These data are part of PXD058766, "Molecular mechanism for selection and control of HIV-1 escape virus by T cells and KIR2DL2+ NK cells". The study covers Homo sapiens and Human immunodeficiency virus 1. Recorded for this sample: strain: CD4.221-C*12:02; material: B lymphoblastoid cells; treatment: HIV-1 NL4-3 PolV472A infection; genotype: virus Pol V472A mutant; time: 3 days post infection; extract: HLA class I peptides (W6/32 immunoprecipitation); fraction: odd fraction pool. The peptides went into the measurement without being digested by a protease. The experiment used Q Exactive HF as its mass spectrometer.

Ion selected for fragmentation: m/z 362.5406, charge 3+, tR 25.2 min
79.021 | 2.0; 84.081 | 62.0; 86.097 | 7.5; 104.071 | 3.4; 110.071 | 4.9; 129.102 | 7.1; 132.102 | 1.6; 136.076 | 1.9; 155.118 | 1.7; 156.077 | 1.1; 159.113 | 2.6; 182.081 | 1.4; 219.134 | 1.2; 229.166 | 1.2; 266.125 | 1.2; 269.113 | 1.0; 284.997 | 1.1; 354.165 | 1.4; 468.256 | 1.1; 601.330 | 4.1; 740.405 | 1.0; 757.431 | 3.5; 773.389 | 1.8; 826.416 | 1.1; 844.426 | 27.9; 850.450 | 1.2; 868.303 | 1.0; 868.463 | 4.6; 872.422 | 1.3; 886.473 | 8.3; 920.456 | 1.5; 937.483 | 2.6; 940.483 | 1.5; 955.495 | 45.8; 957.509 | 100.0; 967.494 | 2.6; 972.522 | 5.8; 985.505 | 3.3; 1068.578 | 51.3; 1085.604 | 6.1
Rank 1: KAERPRESL [99%]
PTMs: none | Monoisotopic mass: 1084.5989 Da | Precursor mass error: +1.0 ppm | Intensity explained: 54% | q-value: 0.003 | Organism: Homo sapiens | Observed mass: 1084.600 Da
Ions assigned:
79.021 | 2.0 = unknown; 84.081 | 62.0 = K-NH3 immonium; 86.097 | 7.5 = L/I immonium; 104.071 | 3.4 = unknown; 110.071 | 4.9 = unknown; 129.102 | 7.1 = unknown; 132.102 | 1.6 = y1; 136.076 | 1.9 = unknown; 155.118 | 1.7 = unknown; 156.077 | 1.1 = unknown; 159.113 | 2.6 = unknown; 182.081 | 1.4 = unknown; 219.134 | 1.2 = y2; 229.166 | 1.2 = unknown; 266.125 | 1.2 = unknown; 269.113 | 1.0 = unknown; 284.997 | 1.1 = unknown; 354.165 | 1.4 = unknown; 468.256 | 1.1 = b4-NH3; 601.330 | 4.1 = y5; 740.405 | 1.0 = y6-NH3; 757.431 | 3.5 = y6; 773.389 | 1.8 = unknown; 826.416 | 1.1 = unknown; 844.426 | 27.9 = unknown; 850.450 | 1.2 = b7-NH3; 868.303 | 1.0 = unknown; 868.463 | 4.6 = y7-H2O; 872.422 | 1.3 = unknown; 886.473 | 8.3 = y7; 920.456 | 1.5 = unknown; 937.483 | 2.6 = b8-NH3; 940.483 | 1.5 = y8-NH3; 955.495 | 45.8 = unknown; 957.509 | 100.0 = y8; 967.494 | 2.6 = unknown; 972.522 | 5.8 = unknown; 985.505 | 3.3 = unknown; 1068.578 | 51.3 = unknown; 1085.604 | 6.1 = prec